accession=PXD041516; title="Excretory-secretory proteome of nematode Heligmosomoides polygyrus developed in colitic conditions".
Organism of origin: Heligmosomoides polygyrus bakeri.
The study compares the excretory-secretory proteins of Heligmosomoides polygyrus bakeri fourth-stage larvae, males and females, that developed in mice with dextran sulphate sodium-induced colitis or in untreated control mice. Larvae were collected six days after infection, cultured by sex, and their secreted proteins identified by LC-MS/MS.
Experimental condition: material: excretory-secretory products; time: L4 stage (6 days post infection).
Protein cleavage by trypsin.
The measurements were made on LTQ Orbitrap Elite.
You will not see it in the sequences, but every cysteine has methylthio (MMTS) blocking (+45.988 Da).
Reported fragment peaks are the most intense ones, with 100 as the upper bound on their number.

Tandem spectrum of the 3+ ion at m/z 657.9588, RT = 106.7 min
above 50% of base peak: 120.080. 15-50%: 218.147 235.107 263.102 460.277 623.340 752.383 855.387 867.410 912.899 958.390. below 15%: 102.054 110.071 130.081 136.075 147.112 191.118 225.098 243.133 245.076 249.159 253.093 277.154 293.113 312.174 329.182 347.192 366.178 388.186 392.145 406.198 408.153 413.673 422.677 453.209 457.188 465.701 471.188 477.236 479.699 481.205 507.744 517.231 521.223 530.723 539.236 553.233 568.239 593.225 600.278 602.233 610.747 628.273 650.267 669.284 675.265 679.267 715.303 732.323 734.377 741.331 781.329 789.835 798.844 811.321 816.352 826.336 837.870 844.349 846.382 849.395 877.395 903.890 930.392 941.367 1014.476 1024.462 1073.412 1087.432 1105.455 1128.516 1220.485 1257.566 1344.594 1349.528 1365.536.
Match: FDLDHSENFDEYLEAK (confidence 99%)
Matched intensity: 91%
Cleavages seen: 15 of 15
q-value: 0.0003
Residues the ladder does not order: none
What each peak is: 102.054 (immonium E), 110.071 (immonium H), 120.080 (immonium F), 136.075 (immonium Y), 147.112 (y1), 218.147 (y2), 225.098 (int HS), 235.107 (a2), 243.133 (int LE), 245.076 (int DE), 249.159 (int YL-CO), 253.093 (int DH), 263.102 (b2), 277.154 (int YL), 293.113 (int EY), 312.174 (y5++), 329.182 (y3-H2O), 347.192 (y3), 366.178 (int LDH), 388.186 (int EYL-H2O), 392.145 (int FDE), 406.198 (int EYL), 413.673 (b7-H2O++), 422.677 (b7++), 453.209 (int LDHS), 460.277 (y4), 471.188 (b8-NH3++), 477.236 (int YLEA), 479.699 (b8++), 481.205 (int DLDH), 507.744 (y8++), 521.223 (int DEYL), 553.233 (b9++), 600.278 (a5), 602.233 (b10-NH3++), 610.747 (b10++), 623.340 (y5), 628.273 (b5), 675.265 (b11++), 715.303 (b6), 732.323 (y12-H2O++), 734.377 (y6-H2O), 741.331 (y12++), 752.383 (y6), 789.835 (y13-H2O++), 798.844 (y13++), 816.352 (a7), 826.336 (b7-H2O), 844.349 (b7), 846.382 (y14-H2O++), 849.395 (y7-H2O), 855.387 (y14++), 867.410 (y7), 903.890 (y15-H2O++), 912.899 (y15++), 930.392 (a8), 941.367 (b8-NH3), 958.390 (b8), 1014.476 (y8), 1105.455 (b9), 1128.516 (y9), 1220.485 (b10), 1257.566 (y10), 1344.594 (y11), 1349.528 (b11)